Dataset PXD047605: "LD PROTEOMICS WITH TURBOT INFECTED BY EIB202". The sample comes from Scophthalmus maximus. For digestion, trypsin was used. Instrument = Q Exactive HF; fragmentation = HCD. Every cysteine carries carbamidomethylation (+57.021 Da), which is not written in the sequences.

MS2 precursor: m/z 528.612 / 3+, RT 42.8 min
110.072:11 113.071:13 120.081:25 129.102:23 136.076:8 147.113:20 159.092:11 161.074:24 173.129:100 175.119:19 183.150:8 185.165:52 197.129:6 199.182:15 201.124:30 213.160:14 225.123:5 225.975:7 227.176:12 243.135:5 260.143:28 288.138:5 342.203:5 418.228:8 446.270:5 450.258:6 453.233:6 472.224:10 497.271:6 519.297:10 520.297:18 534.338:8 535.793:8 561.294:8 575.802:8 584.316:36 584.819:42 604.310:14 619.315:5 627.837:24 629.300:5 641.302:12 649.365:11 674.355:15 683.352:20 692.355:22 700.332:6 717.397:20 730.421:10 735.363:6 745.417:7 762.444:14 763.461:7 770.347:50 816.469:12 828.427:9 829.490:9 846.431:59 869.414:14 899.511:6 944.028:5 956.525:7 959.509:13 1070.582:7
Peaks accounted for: y1 175.119; y4 534.338; y5 649.365; y6 762.444; y7 899.511; y7(2+) 450.258; y8 956.525; y9 1070.582; y9(2+) 535.793; y10(2+) 584.316; y11(2+) 627.837; y12(2+) 692.355; b2 201.124; y6-NH3 745.417; y10-NH3(2+) 575.802; y11-NH3(2+) 619.315; y12-H2O(2+) 683.352; a2 173.129; internal LDL 342.203; imm(H) 110.072; imm(F) 120.081; y10(2+) isotope 584.819
Match: SLESPNGHLDLFVR (very high)
Chemical formula: C70H110N20O22 | Explained intensity: 42% | Cleavages seen: 10 of 13 | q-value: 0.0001